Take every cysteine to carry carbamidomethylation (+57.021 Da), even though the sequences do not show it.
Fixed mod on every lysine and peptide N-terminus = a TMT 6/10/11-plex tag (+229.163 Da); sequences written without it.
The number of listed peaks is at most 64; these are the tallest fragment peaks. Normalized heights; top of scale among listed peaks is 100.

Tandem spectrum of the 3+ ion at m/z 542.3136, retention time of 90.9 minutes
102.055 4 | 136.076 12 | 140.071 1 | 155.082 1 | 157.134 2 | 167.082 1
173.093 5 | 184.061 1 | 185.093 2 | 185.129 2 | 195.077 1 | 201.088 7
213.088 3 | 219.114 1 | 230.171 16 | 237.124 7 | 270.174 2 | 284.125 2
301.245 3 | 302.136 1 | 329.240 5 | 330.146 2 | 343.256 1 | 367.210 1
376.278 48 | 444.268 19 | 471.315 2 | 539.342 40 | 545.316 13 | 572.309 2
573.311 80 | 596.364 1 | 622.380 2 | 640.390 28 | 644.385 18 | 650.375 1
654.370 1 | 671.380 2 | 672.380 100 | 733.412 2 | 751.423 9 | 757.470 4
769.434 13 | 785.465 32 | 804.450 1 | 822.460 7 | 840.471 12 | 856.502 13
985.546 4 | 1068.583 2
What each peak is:
376.278: y1 +K
539.342: y2 +Y
270.174: y2^2
640.390: y3 +T
769.434: y4 +E
840.471: y5 +A
329.240: b1 +V
444.268: b2 +D
573.311: b3 +E
672.380: b4 +V
785.465: b5 +I
856.502: b6 +A
985.546: b7 +E
622.380: y3-H2O
751.423: y4-H2O
822.460: y5-H2O
654.370: b4-H2O
1068.583: b8-H2O
301.245: a1
545.316: a3
644.385: a4
757.470: a5
157.134: internal IA-CO
173.093: internal AE-CO
185.129: internal IA
201.088: internal AE
284.125: internal AET-H2O
302.136: internal AET
102.055: immonium E
136.076: immonium Y
230.171: tag ion
Shortlist:
1) VDEVIAETYK - very strong, 99%
Monoisotopic mass: 1623.9125 Da | Error: +4.0 ppm | Explained intensity: 94% | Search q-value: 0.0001 | From protein: Molybdopterin converting factor, subunit 2 (Dhaf_0984, B8FYF7) | Residues: 69-78 | Taxon: Desulfitobacterium hafniense | Neutral mass: 1623.919 Da

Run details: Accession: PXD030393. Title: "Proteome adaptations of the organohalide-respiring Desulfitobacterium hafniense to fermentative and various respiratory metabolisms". The material is from Desulfitobacterium hafniense DCB-2. The sample: strain: DCB-2; material: cells; extract: OFF-Gel peptide fraction; fraction: 01. Enzyme: trypsin. Instrument: Orbitrap Fusion Lumos, HCD.